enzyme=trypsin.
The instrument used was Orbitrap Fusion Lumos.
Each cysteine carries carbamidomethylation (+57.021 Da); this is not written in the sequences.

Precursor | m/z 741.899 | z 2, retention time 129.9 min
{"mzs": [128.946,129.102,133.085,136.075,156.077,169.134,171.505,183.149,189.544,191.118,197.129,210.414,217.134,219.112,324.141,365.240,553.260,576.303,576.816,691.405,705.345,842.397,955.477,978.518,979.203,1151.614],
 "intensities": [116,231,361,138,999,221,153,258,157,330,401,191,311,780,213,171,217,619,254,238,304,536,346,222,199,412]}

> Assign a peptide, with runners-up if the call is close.
FALPVLHGFITMH (confidence 0.99)

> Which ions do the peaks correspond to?
156.077 y1 +H | 705.345 y6 | 842.397 y7 +H | 955.477 y8 +L | 1151.614 y10 +PV | 576.303 y10++ | 219.112 b2 +FA | 191.118 a2 | 169.134 int PV-CO | 197.129 int PV

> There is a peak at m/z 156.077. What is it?
The signal at m/z 156.077 corresponds to y1, namely the last residue (H), charge 1+.